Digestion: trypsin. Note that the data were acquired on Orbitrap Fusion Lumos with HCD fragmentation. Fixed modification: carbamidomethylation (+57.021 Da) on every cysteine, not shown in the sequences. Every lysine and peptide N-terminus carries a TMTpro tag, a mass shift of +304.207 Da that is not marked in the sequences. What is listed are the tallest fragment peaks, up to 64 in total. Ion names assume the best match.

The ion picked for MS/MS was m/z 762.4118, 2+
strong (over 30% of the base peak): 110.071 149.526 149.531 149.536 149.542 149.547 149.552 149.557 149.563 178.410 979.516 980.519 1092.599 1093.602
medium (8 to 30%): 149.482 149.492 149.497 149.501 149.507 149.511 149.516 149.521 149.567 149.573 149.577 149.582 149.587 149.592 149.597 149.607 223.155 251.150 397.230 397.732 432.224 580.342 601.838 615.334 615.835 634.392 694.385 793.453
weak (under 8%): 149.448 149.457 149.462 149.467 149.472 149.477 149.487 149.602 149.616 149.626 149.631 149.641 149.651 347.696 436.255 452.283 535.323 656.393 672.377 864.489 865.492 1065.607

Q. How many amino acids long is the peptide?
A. Residue count: 10.

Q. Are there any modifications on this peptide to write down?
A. The answer is no.

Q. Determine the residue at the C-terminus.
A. That is tyrosine (Y).

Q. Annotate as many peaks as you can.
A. 110.07 is imm. H, 432.22 is y(3), 452.28 is b(1), 580.34 is b(2), 615.33 is b(8)^2+, 694.39 is b(3), 793.45 is b(4), 864.49 is b(5), 979.52 is b(6), 1092.60 is b(7)

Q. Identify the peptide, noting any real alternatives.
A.
  FQNVADLHLY | high